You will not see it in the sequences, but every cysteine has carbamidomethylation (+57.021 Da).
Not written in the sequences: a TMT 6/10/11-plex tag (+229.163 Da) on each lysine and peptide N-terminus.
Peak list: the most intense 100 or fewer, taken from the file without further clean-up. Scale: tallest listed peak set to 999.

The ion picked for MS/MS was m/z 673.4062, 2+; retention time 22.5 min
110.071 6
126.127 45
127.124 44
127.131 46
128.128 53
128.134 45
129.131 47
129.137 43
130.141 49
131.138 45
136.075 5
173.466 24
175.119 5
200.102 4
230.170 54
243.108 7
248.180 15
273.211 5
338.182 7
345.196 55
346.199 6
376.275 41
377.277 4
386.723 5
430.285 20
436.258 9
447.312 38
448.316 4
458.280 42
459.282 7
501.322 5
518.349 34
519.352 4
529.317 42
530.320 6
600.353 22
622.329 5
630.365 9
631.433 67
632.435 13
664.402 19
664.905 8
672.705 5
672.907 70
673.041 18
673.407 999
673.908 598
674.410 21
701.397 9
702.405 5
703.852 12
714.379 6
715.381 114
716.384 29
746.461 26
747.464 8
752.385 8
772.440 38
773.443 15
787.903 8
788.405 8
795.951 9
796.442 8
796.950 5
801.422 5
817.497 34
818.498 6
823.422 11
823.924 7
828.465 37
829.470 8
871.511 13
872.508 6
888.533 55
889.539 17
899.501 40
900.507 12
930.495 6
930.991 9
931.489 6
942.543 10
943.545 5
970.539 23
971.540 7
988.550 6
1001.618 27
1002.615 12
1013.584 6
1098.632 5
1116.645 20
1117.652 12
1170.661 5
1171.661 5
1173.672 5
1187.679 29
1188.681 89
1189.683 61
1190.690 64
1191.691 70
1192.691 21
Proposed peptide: DIAADLAAK [99%]
Mods: only the fixed ones
Chemical formula: C54[13C]8H106N12[15N]2O18
Theoretical neutral mass: 1344.8019 Da
Error: -3.0 ppm
Bond coverage: 8 of 8
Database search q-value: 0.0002
Source protein: Malate synthase (CTHT_0012510, G0S166)
Species: Chaetomium thermophilum
Fragment assignments: 126.127 is reporter ion, 127.124 is reporter ion, 127.131 is reporter ion, 128.128 is reporter ion, 128.134 is reporter ion, 129.131 is reporter ion, 129.137 is reporter ion, 130.141 is reporter ion, 131.138 is reporter ion, 230.170 is tag ion, 345.196 is b1, 346.199 is b1 isotope, 376.275 is y1, 377.277 is y1 isotope, 430.285 is a2, 436.258 is y7-NH3++, 447.312 is y2, 448.316 is y2 isotope, 458.280 is b2, 459.282 is b2 isotope, 518.349 is y3, 519.352 is y3 isotope, 529.317 is b3, 530.320 is b3 isotope, 600.353 is b4, 631.433 is y4, 632.435 is y4 isotope, 664.402 is precursor-H2O++, 664.905 is precursor-H2O++ isotope, 673.407 is precursor++, 673.908 is precursor++ isotope, 674.410 is precursor++ 2nd isotope, 715.381 is b5, 716.384 is b5 isotope, 746.461 is y5, 747.464 is y5 isotope, 817.497 is y6, 818.498 is y6 isotope, 828.465 is b6, 829.470 is b6 isotope, 871.511 is y7-NH3, 872.508 is y7-NH3 isotope, 888.533 is y7, 889.539 is y7 isotope, 899.501 is b7, 900.507 is b7 isotope, 942.543 is a8, 943.545 is a8 isotope, 970.539 is b8, 971.540 is b8 isotope, 1001.618 is y8, 1002.615 is y8 isotope

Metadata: The sample was sourced from Thermochaetoides thermophila. The digesting enzyme was trypsin. Mass spectrometer: Q Exactive Plus. Fragmentation method: HCD.